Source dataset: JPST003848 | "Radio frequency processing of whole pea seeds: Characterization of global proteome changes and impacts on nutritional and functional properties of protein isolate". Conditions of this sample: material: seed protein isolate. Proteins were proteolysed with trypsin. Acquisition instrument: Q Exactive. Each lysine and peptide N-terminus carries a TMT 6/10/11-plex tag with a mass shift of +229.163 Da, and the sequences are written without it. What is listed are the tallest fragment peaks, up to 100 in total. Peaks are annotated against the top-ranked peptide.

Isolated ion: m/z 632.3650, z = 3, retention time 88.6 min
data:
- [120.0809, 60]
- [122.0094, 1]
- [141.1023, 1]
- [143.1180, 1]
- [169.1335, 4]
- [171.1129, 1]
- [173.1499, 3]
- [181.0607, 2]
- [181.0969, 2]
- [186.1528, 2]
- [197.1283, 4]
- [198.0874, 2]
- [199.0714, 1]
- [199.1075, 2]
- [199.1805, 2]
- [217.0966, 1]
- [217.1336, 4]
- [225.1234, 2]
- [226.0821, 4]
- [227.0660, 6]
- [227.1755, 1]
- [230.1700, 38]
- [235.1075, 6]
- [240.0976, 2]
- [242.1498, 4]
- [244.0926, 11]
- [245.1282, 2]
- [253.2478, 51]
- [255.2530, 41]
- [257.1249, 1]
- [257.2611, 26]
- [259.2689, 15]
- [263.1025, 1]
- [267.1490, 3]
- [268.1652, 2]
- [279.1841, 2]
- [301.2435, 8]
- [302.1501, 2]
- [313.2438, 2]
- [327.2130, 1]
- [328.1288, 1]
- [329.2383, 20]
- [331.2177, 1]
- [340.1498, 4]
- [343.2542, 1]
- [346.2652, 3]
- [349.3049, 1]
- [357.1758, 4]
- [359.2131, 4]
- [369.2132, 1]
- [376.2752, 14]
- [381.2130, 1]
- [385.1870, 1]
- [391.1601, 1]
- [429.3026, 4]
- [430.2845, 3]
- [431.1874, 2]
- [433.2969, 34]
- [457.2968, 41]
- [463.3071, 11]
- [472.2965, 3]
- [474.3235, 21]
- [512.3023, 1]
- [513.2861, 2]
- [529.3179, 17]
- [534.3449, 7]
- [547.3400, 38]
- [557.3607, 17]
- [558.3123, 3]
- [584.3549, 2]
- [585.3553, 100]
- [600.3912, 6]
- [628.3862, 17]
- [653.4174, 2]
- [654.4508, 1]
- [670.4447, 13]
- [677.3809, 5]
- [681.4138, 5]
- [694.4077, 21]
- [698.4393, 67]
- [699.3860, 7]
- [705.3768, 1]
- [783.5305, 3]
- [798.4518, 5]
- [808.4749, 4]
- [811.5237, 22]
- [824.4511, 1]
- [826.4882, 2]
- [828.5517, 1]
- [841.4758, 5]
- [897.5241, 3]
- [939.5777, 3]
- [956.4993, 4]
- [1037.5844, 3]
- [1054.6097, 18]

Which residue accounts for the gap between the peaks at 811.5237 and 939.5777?
The gap equals 128.0540 and corresponds to glutamine (Q), which has a residue mass of 128.0586.

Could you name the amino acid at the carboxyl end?
Lysine [K].

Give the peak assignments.
mz,ion
120.08,immonium F
199.18,internal-LL-CO
227.18,internal-LL
230.17,intact tag
235.11,internal-DF-CO
242.15,internal-QL
244.09,internal-QD
257.12,internal-QQ
263.10,internal-DF
301.24,a1
329.24,b1
357.18,internal-LQD
376.28,y1
391.16,internal-QDF
429.30,a2
433.30,y2
457.30,b2
547.34,y3
557.36,a3
585.36,b3
670.44,a4
677.38,y4-NH3
681.41,b4-NH3
694.41,y4
698.44,b4
783.53,a5
811.52,b5
824.45,y5-NH3
841.48,y5
939.58,b6
956.50,y6
1037.58,b7-NH3
1054.61,b7

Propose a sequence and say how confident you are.
VQQLLQDFFNGK
Certainty: secure

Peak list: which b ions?
b1, b2, b3, b4, b5, b6 and b7.

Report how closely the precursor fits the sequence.
The error is +0.7 ppm, given a calculated m/z of 632.3646.

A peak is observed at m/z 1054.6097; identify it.
Identity of m/z 1054.6097: b7 - the first 7 residues (VQQLLQD), charge 1+.

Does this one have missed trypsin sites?
There are none.